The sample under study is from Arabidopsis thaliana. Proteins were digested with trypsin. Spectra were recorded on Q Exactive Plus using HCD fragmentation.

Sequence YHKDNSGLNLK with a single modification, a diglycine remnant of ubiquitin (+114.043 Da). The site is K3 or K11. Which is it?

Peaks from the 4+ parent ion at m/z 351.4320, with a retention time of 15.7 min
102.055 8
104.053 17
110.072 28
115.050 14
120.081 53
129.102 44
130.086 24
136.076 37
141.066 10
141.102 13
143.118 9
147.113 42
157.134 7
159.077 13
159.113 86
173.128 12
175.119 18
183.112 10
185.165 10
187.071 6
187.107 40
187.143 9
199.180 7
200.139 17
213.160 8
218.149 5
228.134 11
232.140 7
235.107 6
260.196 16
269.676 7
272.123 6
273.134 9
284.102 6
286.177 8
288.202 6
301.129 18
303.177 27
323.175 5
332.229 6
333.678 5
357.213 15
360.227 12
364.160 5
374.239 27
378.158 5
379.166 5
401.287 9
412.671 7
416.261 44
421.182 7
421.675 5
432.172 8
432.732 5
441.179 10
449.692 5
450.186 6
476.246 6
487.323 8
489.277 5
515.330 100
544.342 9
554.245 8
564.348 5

The position is K3, as in YHK[+114.0429]DNSGLNLK. A modification at K3 accounts for y1 at 147.113, y2 at 260.196 and y5 at 544.342, whereas one at K11 does not.

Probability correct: 99%
Fragment ions: imm(H) (110.07) | y1-H2O (129.10) | y1-NH3 (130.09) | imm(Y) (136.08) | y1 (147.11) | y2 (260.20) | a2 (273.13) | b2 (301.13) | y3-NH3 (357.21) | y3 (374.24) | b5-NH3(2+) (378.16) | b6-H2O(2+) (421.18) | b6-NH3(2+) (421.68) | b7-H2O(2+) (449.69) | b7-NH3(2+) (450.19) | y4 (487.32) | y5 (544.34)